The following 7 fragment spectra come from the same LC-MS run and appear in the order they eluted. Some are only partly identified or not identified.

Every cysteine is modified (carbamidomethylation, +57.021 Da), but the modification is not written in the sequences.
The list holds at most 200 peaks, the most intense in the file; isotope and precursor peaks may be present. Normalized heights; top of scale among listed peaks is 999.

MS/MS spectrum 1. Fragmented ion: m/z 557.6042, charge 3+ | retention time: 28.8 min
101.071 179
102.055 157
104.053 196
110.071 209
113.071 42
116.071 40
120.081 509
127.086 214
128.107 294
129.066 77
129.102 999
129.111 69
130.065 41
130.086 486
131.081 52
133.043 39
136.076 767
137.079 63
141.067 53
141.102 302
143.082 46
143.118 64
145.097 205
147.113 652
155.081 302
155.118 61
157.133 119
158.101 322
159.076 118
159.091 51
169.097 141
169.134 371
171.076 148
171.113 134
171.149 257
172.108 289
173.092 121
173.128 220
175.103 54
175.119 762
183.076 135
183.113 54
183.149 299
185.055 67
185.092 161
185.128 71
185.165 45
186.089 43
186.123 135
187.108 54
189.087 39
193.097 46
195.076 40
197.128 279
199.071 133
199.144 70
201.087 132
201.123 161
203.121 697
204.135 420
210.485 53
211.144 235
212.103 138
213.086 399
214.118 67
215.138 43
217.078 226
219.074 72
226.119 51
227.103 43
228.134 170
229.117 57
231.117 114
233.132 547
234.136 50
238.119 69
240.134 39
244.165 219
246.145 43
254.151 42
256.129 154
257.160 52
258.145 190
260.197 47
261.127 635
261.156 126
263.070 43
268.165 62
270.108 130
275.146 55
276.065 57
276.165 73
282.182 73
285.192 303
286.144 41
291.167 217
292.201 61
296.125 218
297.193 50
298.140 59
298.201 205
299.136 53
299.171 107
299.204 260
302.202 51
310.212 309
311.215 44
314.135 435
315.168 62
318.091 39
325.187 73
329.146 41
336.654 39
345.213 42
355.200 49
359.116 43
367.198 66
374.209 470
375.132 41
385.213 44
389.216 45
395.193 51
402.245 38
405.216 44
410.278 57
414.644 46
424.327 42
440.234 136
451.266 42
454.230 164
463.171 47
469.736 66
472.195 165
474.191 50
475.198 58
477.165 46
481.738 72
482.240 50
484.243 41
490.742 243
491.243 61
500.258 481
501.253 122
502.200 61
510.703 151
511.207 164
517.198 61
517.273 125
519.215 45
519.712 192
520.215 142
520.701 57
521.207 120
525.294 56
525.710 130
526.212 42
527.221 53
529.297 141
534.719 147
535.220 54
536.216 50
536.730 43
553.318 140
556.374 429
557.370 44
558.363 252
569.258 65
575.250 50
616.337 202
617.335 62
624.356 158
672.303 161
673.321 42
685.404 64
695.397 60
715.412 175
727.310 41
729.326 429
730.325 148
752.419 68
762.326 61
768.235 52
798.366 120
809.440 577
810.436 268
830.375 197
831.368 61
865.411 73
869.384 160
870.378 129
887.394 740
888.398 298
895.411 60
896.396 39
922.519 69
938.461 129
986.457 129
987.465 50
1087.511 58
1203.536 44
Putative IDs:
  MVEADDSLGGAAIQHR at M+1 (good)
Calculated monoisotopic mass: 1668.7890 Da
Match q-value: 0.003
Marked peaks:
101.071,immonium Q
102.055,immonium E
104.053,immonium M
110.071,immonium H
175.119,y1
203.121,a2
231.117,b2
405.216,y8++
440.234,y3
553.318,y4
624.356,y5
695.397,y6
752.419,y7
809.440,y8
922.519,y9

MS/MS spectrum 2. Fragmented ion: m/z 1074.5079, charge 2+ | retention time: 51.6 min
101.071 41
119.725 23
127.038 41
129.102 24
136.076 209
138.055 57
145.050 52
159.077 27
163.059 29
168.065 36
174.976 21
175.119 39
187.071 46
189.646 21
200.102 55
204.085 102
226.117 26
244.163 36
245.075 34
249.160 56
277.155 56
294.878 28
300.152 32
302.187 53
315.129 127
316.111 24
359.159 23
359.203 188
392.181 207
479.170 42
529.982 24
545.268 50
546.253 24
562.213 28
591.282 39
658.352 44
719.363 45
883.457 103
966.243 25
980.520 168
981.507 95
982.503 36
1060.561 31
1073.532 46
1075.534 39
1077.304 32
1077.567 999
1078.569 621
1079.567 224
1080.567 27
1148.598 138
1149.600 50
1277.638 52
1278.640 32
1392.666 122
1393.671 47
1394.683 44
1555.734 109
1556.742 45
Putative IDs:
  YLDAQYDEAPPPQLGEPSR at M+2 (firm)
Calculated monoisotopic mass: 2145.0015 Da
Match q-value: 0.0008
Marked peaks:
101.071,immonium Q
136.076,immonium Y
159.077,int. DA-CO
175.119,y1
187.071,int. DA
200.102,int. AQ
226.117,int. PQ
245.075,int. DE
249.160,a2
277.155,b2
315.129,int. DAQ
316.111,int. DEA
359.203,y3
392.181,b3
545.268,y5
591.282,b5
658.352,y6
883.457,y8
980.520,y9
1077.567,y10
1078.569,y10 isotope
1079.567,y10 2nd isotope
1080.567,y10 3rd isotope
1148.598,y11
1149.600,y11 isotope
1277.638,y12
1278.640,y12 isotope
1392.666,y13
1393.671,y13 isotope
1394.683,y13 2nd isotope
1555.734,y14
1556.742,y14 isotope

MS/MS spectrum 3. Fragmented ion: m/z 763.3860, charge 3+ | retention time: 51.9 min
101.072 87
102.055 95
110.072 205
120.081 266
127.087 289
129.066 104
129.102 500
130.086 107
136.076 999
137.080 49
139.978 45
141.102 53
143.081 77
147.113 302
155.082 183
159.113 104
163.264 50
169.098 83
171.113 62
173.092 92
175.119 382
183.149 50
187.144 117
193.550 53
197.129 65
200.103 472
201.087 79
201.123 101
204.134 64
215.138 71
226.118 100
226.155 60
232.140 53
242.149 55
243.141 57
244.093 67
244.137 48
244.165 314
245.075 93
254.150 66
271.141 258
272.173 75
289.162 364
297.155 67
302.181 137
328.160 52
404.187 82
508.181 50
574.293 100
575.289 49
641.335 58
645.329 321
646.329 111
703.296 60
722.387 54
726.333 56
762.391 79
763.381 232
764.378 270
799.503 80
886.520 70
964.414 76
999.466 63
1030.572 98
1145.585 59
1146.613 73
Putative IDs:
  AGAAVANESGDKADGSSPLLSTLR at M+1 (tentative)
  AGAAVAN(deam)ESGDKADGSSPLLSTLR (speculative)
Marked peaks (best match):
101.072,a2
102.055,immonium E
129.066,b2
175.119,y1
200.103,b3
271.141,b4
799.503,y7

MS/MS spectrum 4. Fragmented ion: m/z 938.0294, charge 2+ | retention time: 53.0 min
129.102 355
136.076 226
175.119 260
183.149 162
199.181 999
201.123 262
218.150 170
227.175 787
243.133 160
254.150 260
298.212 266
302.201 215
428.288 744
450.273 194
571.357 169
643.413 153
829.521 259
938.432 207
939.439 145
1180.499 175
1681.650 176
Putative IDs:
  LLASLETTTDSVSKPLAK at M+1 (good)
Calculated monoisotopic mass: 1873.0408 Da
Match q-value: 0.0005
Marked peaks:
129.102,y1-H2O
199.181,a2
201.123,y2-NH3
218.150,y2
227.175,b2
243.133,int. LE
298.212,b3
428.288,y4
643.413,y6
829.521,y8

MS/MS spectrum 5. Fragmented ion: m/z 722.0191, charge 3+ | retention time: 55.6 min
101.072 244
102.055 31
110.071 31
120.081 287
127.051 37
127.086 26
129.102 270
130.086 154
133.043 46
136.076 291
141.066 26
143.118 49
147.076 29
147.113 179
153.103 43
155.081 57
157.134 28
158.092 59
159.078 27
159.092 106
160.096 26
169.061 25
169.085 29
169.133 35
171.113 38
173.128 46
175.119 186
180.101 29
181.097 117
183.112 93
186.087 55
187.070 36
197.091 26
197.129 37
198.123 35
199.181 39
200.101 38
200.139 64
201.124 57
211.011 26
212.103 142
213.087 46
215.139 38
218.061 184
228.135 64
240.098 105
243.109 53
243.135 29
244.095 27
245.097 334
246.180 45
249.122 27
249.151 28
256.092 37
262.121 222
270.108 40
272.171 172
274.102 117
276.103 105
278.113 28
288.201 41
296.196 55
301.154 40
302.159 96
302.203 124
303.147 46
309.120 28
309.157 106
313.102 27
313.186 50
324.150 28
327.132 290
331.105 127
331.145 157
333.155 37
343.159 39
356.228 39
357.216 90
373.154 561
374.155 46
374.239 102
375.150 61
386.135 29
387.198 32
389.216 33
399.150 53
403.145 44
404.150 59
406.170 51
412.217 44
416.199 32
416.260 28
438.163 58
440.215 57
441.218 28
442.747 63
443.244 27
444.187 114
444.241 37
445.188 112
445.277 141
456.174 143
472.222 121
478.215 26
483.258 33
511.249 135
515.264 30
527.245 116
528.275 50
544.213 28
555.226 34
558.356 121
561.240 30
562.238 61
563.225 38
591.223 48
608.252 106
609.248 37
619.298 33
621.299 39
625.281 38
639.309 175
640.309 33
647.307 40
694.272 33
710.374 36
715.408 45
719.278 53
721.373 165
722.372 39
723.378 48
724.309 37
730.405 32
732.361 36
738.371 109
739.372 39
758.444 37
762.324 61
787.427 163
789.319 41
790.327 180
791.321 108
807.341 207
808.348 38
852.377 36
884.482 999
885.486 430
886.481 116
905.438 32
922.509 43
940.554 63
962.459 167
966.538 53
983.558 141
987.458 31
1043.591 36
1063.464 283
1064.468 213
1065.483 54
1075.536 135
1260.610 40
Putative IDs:
  CGINYQAPM(ox)QVPGGDLAQVK at M+2 (firm)
Calculated monoisotopic mass: 2161.0296 Da
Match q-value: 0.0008
Marked peaks:
101.072,immonium Q
129.102,y1-H2O
130.086,y1-NH3
133.043,a1
136.076,immonium Y
147.113,y1
212.103,int. PGG
218.061,b2
246.180,y2
303.147,a3
313.186,int. LAQ
327.132,int. PGGD
331.145,b3
343.159,int. GGDL
356.228,y3-H2O
357.216,y3-NH3
373.154,int. PM(ox)Q
374.155,int. PM(ox)Q isotope
374.239,y3
406.170,int. NYQ
440.215,int. PGGDL
441.218,int. PGGDL isotope
442.747,y9++
443.244,y9++ isotope
445.277,y4
472.222,int. PM(ox)QV
511.249,int. PGGDLA
558.356,y5
591.223,b5-NH3
608.252,b5
719.278,b6-NH3
730.405,y7
787.427,y8
789.319,b7-H2O
790.327,b7-NH3
807.341,b7
808.348,b7 isotope
884.482,y9
885.486,y9 isotope
966.538,y10-NH3
983.558,y10

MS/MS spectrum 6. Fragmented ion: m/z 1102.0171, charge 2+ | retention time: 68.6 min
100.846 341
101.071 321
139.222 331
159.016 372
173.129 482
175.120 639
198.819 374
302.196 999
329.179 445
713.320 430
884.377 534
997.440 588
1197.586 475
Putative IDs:
  SLQN(deam)GGFTAQSILESM(ox)SSAEK at M+1 (tentative)
Marked peaks:
101.071,immonium Q
173.129,a2
329.179,b3
884.377,y8
997.440,y9
1197.586,y11

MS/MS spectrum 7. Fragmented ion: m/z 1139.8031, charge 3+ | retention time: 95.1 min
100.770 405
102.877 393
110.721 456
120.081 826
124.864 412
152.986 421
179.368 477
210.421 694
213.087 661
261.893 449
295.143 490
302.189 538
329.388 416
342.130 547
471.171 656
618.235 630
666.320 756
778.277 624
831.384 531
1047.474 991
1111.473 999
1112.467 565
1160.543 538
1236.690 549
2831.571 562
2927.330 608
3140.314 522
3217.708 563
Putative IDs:
  FFETDISDADCIPDEEFCITDNDSGSM(ox)IR at M+2 (tentative)
Marked peaks:
120.081,immonium F
295.143,b2
666.320,y6
1047.474,y10-CH4SO
1111.473,y10
1112.467,y10 isotope

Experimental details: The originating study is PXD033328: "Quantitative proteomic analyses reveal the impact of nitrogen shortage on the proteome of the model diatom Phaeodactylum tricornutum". Sample origin: Phaeodactylum tricornutum. Recorded for this sample: strain: Pt1 CCMP2561; material: cells; time: 7 days. Proteolytic enzyme: trypsin. Acquisition details: instrument Q Exactive HF, fragmentation HCD.